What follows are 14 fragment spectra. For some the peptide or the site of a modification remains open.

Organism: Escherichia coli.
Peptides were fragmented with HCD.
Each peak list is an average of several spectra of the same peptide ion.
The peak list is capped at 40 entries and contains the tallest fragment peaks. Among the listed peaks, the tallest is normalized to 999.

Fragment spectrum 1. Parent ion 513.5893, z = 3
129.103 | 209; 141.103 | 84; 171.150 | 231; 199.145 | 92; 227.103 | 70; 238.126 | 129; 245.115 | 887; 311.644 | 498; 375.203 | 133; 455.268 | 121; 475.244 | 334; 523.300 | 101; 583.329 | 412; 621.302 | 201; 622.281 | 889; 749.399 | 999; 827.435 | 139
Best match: RNFGM[+15.9949]PAPEGYRK, strong, 90%
Matched intensity: 61%
Cleavages seen: 4 of 12
Source protein: Acetyl-coenzyme A carboxylase carboxyl transferase subunit alpha (accA, P0ABD5)
Taxon: Escherichia coli
Order not shown by the fragments: R1-G4, P6-A7, P8-E9, G10-K13
Peak identities:
- 129.103: y1-18
- 227.103: int. PE
- 238.126: b4^2+
- 311.644: b5^2+
- 375.203: y6^2+
- 475.244: b4
- 523.300: y4
- 622.281: b5
- 749.399: y6

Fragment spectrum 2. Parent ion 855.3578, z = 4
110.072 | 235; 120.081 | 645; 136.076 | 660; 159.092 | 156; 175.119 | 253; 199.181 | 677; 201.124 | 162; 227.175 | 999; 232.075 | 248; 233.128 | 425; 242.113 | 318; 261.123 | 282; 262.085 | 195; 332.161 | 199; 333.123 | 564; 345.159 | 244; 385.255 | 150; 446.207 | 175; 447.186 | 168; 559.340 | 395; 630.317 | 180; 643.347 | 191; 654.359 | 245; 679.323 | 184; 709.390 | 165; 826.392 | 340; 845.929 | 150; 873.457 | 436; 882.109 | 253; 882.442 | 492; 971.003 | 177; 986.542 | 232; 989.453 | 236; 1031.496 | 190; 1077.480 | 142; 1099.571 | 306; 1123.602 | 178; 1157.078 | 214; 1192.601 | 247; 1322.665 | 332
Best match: RMEVYFYFN[+0.9840]MDDDAC[+57.0215]VFHMMGQPQETR, weak, 60%
Peak identities:
- 110.072: imm H
- 120.081: imm F
- 136.076: imm Y
- 175.119: y1
- 630.317: y5
- 679.323: b5
- 826.392: b6
- 989.453: b7
- 1077.480: y9

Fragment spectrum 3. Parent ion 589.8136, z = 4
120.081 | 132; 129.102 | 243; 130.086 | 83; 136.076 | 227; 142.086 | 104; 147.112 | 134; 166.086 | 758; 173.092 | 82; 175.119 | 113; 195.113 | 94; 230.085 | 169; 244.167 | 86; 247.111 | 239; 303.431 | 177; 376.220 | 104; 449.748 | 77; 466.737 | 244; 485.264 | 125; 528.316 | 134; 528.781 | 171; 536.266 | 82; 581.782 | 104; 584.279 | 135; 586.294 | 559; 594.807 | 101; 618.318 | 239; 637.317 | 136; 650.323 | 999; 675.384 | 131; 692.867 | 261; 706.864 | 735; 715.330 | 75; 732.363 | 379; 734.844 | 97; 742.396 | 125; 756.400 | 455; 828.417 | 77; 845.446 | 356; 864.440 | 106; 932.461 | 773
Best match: RVRLDGSNASDQLVINGGQATGK, very strong, 99%
Matched intensity: 53%
Cleavages seen: 11 of 22
Order not shown by the fragments: R1-N8, G17-Q19, A20-G22
Peak identities:
- 120.081: b2-17^2+
- 129.102: y1-18
- 130.086: y1-17
- 147.112: y1
- 173.092: int. AT
- 376.220: y4
- 449.748: b8^2+
- 485.264: b9^2+
- 528.781: b10^2+
- 586.294: b11^2+
- 618.318: y7
- 650.323: b12^2+
- 706.864: b13^2+
- 715.330: y8-17
- 732.363: y8
- 756.400: b14^2+
- 828.417: y9-17
- 845.446: y9

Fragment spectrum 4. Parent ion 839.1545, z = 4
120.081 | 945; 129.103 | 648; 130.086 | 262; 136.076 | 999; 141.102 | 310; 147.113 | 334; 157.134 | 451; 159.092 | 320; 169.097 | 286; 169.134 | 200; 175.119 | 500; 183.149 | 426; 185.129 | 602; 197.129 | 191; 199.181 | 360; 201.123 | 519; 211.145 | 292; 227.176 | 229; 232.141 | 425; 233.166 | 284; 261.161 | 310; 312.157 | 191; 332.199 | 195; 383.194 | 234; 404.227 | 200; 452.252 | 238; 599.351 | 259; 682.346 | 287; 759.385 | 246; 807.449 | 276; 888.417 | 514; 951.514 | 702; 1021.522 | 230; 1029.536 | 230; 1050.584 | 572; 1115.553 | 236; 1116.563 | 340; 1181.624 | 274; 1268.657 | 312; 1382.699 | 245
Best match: RLDTLC[+57.0215]ELNVMEQVYN[+0.9840]LGHSTIM[+15.9949]QSAWK, very weak, 30%; else RLDTLC[+57.0215]ELN[+0.9840]VMEQVYNLGHSTIM[+15.9949]QSAWK, very weak, 15%; else RLDTLC[+57.0215]ELNVM[+15.9949]EQVYN[+0.9840]LGHSTIMQSAWK, very weak, 10%
Peak identities for the first candidate:
- 129.103: y1-18
- 130.086: y1-17
- 136.076: imm Y
- 147.113: y1
- 159.092: imm W
- 404.227: y3
- 599.351: b5
- 759.385: b6
- 888.417: b7
- 1115.553: b9

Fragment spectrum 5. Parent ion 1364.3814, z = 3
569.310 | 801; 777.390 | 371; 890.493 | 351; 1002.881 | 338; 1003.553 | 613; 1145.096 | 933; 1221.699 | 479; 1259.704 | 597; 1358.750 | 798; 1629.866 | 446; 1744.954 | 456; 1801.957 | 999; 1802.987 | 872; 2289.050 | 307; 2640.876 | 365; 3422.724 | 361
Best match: SIRPDIIVNAAAHTAVDKAESEPEFAQLIN[+0.9840]ATSVEAIAK, weak, 55%; else SIRPDIIVNAAAHTAVDKAESEPEFAQ[+0.9840]LINATSVEAIAK, very weak, 5%
Peak identities for the first candidate:
- 569.310: b5
- 1145.096: b22^2+
- 1221.699: b12
- 1358.750: b13
- 1629.866: b16
- 1744.954: b17
- 1802.987: y17

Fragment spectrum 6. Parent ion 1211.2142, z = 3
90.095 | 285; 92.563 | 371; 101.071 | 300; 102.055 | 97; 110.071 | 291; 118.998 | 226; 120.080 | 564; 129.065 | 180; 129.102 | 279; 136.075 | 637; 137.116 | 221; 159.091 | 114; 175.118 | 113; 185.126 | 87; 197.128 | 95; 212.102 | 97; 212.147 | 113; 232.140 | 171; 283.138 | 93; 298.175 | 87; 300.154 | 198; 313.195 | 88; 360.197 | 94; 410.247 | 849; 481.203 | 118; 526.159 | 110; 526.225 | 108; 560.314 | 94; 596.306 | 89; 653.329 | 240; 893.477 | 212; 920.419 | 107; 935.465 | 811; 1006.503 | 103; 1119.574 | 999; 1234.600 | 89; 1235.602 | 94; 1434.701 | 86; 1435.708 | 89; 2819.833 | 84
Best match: SPQHN[+0.9840]ASAFDAN[+0.9840]GFYCSGDLISIDPEGYITVQGR, weak, 60%
Peak identities:
- 101.071: imm Q
- 102.055: imm E
- 110.071: imm H
- 120.080: imm F
- 136.075: imm Y
- 175.118: y1
- 232.140: y2
- 360.197: y3
- 560.314: y5
- 893.477: y8
- 1119.574: y10
- 1234.600: y11
- 1235.602: y11 M+1

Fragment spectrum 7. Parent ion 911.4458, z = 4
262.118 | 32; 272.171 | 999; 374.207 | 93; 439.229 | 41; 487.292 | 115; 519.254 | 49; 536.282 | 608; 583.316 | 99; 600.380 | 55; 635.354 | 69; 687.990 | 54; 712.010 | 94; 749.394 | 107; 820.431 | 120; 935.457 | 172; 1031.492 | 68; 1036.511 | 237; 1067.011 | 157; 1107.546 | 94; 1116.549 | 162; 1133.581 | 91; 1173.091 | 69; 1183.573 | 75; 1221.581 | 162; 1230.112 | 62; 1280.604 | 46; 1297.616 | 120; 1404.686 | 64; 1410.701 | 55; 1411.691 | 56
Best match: SLKFETERHEFPNFQGNAVIN[+0.9840]FTDANVPYTR, strong, 90%
Matched intensity: 58%
Cleavages seen: 13 of 30
Source protein: UDP-galactopyranose mutase (glf, P37747)
Taxon: Escherichia coli
Order not shown by the fragments: S1-F11, P12-N17, Y29-R31
Peak identities:
- 262.118: int. NF
- 439.229: y3
- 519.254: y4-17
- 536.282: y4
- 635.354: y5
- 687.990: b17^3+
- 749.394: y6
- 820.431: y7
- 935.457: y8
- 1031.492: b17^2+
- 1036.511: y9
- 1067.011: b18^2+
- 1107.546: b19-18^2+
- 1116.549: b19^2+
- 1173.091: b20^2+
- 1183.573: y10
- 1221.581: b21-18^2+
- 1280.604: y11-18
- 1404.686: b11
- 1411.691: y12

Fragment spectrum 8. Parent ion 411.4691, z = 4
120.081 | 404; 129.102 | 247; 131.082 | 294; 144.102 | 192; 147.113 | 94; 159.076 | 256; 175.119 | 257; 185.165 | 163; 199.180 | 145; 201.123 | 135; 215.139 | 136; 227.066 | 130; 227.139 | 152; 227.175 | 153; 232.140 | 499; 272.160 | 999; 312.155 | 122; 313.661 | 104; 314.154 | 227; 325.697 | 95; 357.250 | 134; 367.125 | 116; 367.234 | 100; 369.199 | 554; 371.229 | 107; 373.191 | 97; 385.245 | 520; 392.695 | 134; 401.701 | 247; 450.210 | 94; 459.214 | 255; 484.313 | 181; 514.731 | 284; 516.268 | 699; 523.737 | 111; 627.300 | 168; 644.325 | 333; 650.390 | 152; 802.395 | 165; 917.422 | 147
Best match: SALLVLEDGTQFHGR, very strong, 99%
Matched intensity: 79%
Cleavages seen: 13 of 14
Source protein: Carbamoyl phosphate synthase small chain (carA, P0A6F1)
Taxon: Escherichia coli
Order not shown by the fragments: S1-A2
Peak identities:
- 120.081: imm F
- 131.082: a2
- 159.076: b2
- 175.119: y1
- 199.180: int. LL-28
- 227.175: int. LL
- 232.140: y2
- 272.160: b3
- 314.154: y5-17^2+
- 357.250: a4
- 367.234: b4-18
- 369.199: y3
- 373.191: y6^2+
- 385.245: b4
- 392.695: y7-18^2+
- 401.701: y7^2+
- 450.210: y8-18^2+
- 459.214: y8^2+
- 484.313: b5
- 514.731: y9-18^2+
- 516.268: y4
- 523.737: y9^2+
- 627.300: y5-17
- 644.325: y5
- 802.395: y7
- 917.422: y8

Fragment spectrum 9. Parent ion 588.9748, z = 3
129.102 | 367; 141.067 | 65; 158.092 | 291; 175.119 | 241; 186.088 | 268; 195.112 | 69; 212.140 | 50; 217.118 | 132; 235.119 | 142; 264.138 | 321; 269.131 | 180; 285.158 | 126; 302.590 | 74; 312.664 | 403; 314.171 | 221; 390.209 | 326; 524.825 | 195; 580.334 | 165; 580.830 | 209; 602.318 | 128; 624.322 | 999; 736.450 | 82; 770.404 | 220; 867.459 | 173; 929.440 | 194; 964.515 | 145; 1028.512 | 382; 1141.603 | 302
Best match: SDQNVRGATVLPHGTGR, strong, 90%
Matched intensity: 56%
Cleavages seen: 6 of 16
Source protein: Large ribosomal subunit protein uL1 (rplA, P0A7L0)
Taxon: Escherichia coli
Order not shown by the fragments: S1-T9, G14-G16
Peak identities:
- 158.092: y1-17
- 175.119: y1
- 235.119: int. PH
- 264.138: y5^2+
- 312.664: y6^2+
- 390.209: y4
- 624.322: y6
- 929.440: b9
- 1028.512: b10
- 1141.603: b11

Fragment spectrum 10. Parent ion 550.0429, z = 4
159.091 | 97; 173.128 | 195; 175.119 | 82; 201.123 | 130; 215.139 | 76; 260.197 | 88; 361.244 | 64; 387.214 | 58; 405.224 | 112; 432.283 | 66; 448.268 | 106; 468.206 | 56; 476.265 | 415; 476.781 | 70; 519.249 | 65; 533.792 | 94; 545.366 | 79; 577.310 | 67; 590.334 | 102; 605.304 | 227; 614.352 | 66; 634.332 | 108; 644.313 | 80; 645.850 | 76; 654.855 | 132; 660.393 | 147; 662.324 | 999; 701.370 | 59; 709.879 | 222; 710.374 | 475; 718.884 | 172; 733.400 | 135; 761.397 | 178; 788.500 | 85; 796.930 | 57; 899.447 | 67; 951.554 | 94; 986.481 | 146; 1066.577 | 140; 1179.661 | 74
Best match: RFTAEGVQEIDYKDIATLK, very strong, 99%
Matched intensity: 81%
Cleavages seen: 14 of 18
Source protein: Small ribosomal subunit protein bS18 (rpsR, P0A7T7)
Taxon: Escherichia coli
Order not shown by the fragments: R1-T3, Y12-K13, L18-K19
Peak identities:
- 215.139: int. TL
- 260.197: y2
- 361.244: y3
- 387.214: b3-18
- 405.224: b3
- 432.283: y4
- 448.268: a4
- 476.265: b4
- 533.792: y9^2+
- 545.366: y5
- 577.310: a5
- 590.334: y10^2+
- 605.304: b5
- 634.332: a6
- 644.313: b6-18
- 645.850: y11-18^2+
- 654.855: y11^2+
- 660.393: y6
- 662.324: b6
- 709.879: y12-18^2+
- 710.374: y12-17^2+
- 718.884: y12^2+
- 733.400: a7
- 761.397: b7
- 796.930: y14^2+
- 951.554: y8
- 1066.577: y9
- 1179.661: y10

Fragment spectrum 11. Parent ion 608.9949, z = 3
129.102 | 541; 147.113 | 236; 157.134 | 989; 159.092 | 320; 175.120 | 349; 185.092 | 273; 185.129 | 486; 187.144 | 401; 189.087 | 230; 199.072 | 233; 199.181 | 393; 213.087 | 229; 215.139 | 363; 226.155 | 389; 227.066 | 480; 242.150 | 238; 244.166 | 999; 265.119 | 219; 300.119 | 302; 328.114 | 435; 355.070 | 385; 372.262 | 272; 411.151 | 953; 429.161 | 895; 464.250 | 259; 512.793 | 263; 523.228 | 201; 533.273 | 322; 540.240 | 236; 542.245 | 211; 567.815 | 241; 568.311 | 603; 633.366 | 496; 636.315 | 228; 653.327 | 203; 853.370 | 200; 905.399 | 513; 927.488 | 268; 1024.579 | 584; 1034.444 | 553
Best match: [+42.0106]-SDTTILQN[+0.9840]STHVIKPK, strong, 90%
Matched intensity: 42%
Cleavages seen: 5 of 15
Source protein: 2-methylcitrate synthase (prpC, P31660)
Taxon: Escherichia coli
Order not shown by the fragments: S1-I5, L6-Q7, N8-I13
Peak identities:
- 129.102: y1-18
- 147.113: y1
- 226.155: y2-18
- 227.066: b2-18
- 244.166: y2
- 328.114: b3-18
- 372.262: y3
- 429.161: b4-18
- 512.793: y9^2+
- 542.245: b5-18
- 567.815: y10-18^2+
- 568.311: y10-17^2+
- 633.366: y11^2+
- 1024.579: y9

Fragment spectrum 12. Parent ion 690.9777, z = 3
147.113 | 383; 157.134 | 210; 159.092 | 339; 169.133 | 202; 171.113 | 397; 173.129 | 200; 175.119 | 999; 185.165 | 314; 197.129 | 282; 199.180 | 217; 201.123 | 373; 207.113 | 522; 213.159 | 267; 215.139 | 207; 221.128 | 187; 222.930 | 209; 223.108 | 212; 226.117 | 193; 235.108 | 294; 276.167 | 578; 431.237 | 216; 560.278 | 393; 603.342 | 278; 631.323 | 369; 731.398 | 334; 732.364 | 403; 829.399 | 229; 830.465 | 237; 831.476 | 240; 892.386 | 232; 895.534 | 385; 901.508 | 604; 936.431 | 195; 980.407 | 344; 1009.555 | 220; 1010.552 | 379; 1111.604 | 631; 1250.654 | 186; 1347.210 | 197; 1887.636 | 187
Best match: SFN[+0.9840]TIIDWNSC[+57.0215]TAEQQR, weak, 50%; else SFNTIIDWN[+0.9840]SC[+57.0215]TAEQQR, weak, 40%
Source protein: Histidinol dehydrogenase (hisD, P06988)
Taxon: Escherichia coli
Peak identities for the first candidate:
- 159.092: imm W
- 175.119: y1
- 207.113: a2
- 235.108: b2
- 431.237: y3
- 560.278: y4
- 631.323: y5
- 732.364: y6
- 892.386: y7

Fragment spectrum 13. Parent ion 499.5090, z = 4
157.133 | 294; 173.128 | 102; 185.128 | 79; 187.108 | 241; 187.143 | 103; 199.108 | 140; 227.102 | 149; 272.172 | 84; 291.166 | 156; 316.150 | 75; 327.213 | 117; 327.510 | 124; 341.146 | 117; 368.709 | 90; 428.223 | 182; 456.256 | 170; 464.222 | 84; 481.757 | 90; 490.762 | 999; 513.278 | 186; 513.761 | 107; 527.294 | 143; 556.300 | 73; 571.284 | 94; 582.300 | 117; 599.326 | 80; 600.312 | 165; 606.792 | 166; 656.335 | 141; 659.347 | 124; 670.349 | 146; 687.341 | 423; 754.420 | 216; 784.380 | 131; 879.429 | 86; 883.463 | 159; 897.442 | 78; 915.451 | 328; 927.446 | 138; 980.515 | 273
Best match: RGIEGSSLDVPEN[+0.9840]IVHSGK, very strong, 99%
Matched intensity: 37%
Cleavages seen: 9 of 18
Source protein: Nucleotide-binding protein YajQ (yajQ, P0A8E7)
Taxon: Escherichia coli
Order not shown by the fragments: R1-I3, L8-D9, V10-I14, S17-K19
Peak identities:
- 187.108: y2-17
- 291.166: y3
- 316.150: int. SLD
- 327.213: b3
- 428.223: y4
- 456.256: b4
- 513.278: b5
- 527.294: y5
- 582.300: b6-18
- 600.312: b6
- 659.347: a7
- 687.341: b7
- 897.442: b9-18
- 915.451: b9

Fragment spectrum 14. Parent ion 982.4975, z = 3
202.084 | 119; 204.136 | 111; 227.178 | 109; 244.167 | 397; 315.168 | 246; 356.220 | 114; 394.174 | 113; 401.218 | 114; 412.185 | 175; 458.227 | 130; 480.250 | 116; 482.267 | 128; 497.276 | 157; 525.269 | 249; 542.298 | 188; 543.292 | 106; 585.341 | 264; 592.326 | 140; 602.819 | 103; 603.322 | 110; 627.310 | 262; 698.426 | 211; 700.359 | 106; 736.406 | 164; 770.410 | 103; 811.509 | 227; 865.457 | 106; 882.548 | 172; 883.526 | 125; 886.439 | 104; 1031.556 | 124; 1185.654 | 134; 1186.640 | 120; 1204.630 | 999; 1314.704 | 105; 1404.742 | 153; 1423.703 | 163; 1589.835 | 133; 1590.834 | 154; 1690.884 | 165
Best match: SLEQIEWVN[+0.9840]VVGEFEDSTALINNLPK, strong, 90%
Matched intensity: 30%
Cleavages seen: 11 of 25
Source protein: Transcriptional regulatory protein RcsB (rcsB, P0DMC7)
Taxon: Escherichia coli
Order not shown by the fragments: S1-Q4, I5-E6, V8-G12, E13-F14, D16-T18, N22-L24, P25-K26
Peak identities:
- 244.167: y2
- 458.227: b4
- 585.341: y5
- 698.426: y6
- 700.359: b6
- 811.509: y7
- 882.548: y8
- 886.439: b7
- 1185.654: y11
- 1186.640: y11 M+1
- 1314.704: y12
- 1590.834: y14